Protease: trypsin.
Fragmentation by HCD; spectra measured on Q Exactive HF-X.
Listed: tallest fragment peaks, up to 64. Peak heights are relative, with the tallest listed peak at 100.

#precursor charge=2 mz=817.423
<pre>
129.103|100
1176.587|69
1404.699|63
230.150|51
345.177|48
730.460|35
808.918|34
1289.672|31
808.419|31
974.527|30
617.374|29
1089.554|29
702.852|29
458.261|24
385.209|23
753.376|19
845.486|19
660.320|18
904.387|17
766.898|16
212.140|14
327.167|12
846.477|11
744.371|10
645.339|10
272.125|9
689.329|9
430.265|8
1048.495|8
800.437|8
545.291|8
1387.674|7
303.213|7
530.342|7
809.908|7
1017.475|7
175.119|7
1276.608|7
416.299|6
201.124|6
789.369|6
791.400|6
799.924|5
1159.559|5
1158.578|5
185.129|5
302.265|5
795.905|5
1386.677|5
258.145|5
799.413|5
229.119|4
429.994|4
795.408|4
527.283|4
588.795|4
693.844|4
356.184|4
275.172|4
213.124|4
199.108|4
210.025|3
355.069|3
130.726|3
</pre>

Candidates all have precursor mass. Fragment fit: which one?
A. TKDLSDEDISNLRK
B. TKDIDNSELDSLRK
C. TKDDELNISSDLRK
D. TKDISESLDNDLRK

Option A.

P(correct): 99%
Annotation:
129.103 → y1-H2O
201.124 → internal LS
212.140 → b2-H2O
213.124 → b2-NH3
229.119 → internal DL
230.150 → b2
303.213 → y2
327.167 → b3-H2O
345.177 → b3
416.299 → y3
430.265 → a4
458.261 → b4
527.283 → b5-H2O
530.342 → y4
545.291 → b5
588.795 → y10++
617.374 → y5
645.339 → y11++
660.320 → b6
693.844 → y12-H2O++
702.852 → y12++
730.460 → y6
744.371 → b13++
766.898 → y13++
789.369 → b7
808.419 → parent-H2O++
808.918 → parent-NH3++
845.486 → y7
904.387 → b8
974.527 → y8
1017.475 → b9
1089.554 → y9
1158.578 → y10-H2O
1159.559 → y10-NH3
1176.587 → y10
1289.672 → y11
1386.677 → y12-H2O
1387.674 → y12-NH3
1404.699 → y12